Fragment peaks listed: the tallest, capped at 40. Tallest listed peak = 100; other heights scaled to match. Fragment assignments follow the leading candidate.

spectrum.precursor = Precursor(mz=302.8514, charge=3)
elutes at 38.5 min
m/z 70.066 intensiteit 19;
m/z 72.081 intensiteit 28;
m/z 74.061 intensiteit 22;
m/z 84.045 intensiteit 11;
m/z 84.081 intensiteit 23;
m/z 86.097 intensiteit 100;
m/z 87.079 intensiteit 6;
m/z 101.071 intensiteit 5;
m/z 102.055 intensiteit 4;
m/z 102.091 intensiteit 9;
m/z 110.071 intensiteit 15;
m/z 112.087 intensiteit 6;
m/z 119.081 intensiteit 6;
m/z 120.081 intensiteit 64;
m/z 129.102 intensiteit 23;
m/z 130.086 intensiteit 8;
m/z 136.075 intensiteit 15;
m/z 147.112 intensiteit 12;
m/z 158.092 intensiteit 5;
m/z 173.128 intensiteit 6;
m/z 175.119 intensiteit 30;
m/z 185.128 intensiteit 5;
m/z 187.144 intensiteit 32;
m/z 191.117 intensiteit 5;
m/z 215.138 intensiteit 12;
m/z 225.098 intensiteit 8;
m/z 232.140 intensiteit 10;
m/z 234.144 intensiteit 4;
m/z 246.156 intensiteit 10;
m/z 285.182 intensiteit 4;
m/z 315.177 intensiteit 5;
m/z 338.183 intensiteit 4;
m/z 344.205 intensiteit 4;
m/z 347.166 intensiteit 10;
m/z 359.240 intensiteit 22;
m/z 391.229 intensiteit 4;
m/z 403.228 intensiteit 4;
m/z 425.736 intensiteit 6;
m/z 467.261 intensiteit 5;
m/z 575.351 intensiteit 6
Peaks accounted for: 147.112 = y1 +K, 74.061 = y1²⁺, 575.351 = y5, 129.102 = y1-H2O, 130.086 = y1-NH3, 72.081 = imm. V, 84.081 = imm. K-NH3, 86.097 = imm. L/I, 120.081 = imm. F
Best hit: LFASVNKK
Estimated confidence: possible, 40%
Observed mass: 905.532 Da

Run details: The sample was prepared from Saccharomyces cerevisiae. Recorded for this sample: material: whole cell lysate, affinity pulldown eluate; medium: YPD; time: mid-exponential phase. Proteins were subjected to digestion with trypsin. The instrument in this experiment was Q Exactive.